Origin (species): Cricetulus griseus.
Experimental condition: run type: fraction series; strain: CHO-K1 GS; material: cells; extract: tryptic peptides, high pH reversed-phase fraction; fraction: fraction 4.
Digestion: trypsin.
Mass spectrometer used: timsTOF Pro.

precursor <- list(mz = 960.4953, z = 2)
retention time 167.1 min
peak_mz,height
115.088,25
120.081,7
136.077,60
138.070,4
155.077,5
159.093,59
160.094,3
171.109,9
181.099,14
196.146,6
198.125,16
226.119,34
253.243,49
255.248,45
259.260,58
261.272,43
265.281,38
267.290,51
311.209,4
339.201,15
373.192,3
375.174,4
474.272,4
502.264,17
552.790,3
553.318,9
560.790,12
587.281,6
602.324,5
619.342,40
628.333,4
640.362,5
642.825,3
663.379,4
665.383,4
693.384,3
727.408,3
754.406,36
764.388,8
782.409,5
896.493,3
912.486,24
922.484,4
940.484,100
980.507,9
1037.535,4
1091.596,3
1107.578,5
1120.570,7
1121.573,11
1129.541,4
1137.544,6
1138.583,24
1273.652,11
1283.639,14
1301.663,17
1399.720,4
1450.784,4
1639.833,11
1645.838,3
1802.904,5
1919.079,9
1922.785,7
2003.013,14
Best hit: [+304.2071]-TFSNWPTYPQLYV
Reliability: 0.99
PTMs: a TMTpro tag on the N-terminus
Precursor error: -1.5 ppm
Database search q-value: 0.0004
Measured neutral mass: 1918.976 Da
Residues whose order the peaks leave open: T1-S3, P9-L11
Explained peaks:
| m/z | ion |
|---|---|
| 120.081 | immonium F |
| 136.077 | immonium Y |
| 159.093 | immonium W |
| 198.125 | int PQ-CO |
| 226.119 | int PQ |
| 339.201 | int PQL |
| 502.264 | int YPQL |
| 587.281 | int PTYPQ |
| 619.342 | y5 |
| 640.362 | b3 |
| 754.406 | b4 |
| 782.409 | y6 |
| 912.486 | a5 |
| 940.484 | b5 |
| 980.507 | y8 |
| 1037.535 | b6 |
| 1120.570 | b7-H2O |
| 1138.583 | b7 |
| 1283.639 | b8-H2O |
| 1639.833 | b11 |
| 1802.904 | b12 |